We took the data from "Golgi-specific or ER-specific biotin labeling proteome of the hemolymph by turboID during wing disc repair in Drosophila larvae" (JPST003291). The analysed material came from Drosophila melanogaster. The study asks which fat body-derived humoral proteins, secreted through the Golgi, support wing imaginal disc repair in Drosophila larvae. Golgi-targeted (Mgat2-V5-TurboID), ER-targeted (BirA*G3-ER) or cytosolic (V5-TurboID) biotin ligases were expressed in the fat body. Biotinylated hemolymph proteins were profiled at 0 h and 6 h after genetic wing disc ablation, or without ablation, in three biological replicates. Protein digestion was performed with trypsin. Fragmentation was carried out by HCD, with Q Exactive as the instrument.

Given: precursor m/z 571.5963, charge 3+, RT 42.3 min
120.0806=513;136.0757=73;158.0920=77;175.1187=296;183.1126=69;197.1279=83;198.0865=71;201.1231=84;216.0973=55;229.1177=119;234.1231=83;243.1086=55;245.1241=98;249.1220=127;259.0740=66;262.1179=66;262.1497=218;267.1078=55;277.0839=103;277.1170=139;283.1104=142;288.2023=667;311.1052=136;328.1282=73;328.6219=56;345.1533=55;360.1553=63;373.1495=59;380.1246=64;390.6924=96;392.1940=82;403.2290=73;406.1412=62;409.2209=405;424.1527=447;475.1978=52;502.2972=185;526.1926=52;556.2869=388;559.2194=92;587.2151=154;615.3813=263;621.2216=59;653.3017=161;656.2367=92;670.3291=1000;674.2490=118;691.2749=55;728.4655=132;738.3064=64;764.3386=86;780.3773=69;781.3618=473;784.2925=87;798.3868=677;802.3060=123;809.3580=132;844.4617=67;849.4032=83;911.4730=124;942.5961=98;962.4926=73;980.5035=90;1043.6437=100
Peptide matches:
* FEM[+15.9949]YSQIQNFFSR | confident
Molecular formula: C78H109N19O23S
Theoretical neutral mass: 1711.7664 Da
Error: +0.4 ppm
Share of listed intensity explained: 71%
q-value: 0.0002
Source protein: Larval serum protein 1 gamma chain (Lsp1gamma, P11997)
Observed mass: 1711.767 Da
Order not fixed by the main ion series: F1-E2
Interpreted peaks:
670.33 → y5
798.39 → y6
120.08 → imm F
781.36 → y6-NH3
424.15 → b3
409.22 → y3
556.29 → y4
175.12 → y1
262.15 → y2
653.30 → y5-NH3
587.22 → b4
283.11 → M[+15.9949]Y-CO internal
277.12 → b2
311.11 → M[+15.9949]Y internal
249.12 → a2
911.47 → y7
802.31 → b6
674.25 → b5
277.08 → EM[+15.9949] internal
245.12 → y2-NH3
390.69 → y6-H2O(2+)
559.22 → a4
656.24 → b5-H2O
784.29 → b6-H2O
234.12 → NF-CO internal
392.19 → y3-NH3
158.09 → y1-NH3
136.08 → imm Y
198.09 → SQ-H2O internal
780.38 → y6-H2O
259.07 → EM[+15.9949]-H2O internal
262.12 → NF internal
738.31 → b6-CH4SO
360.16 → b3-CH4SO
406.14 → b3-H2O
243.11 → QN internal
216.10 → SQ internal
526.19 → M[+15.9949]YSQ internal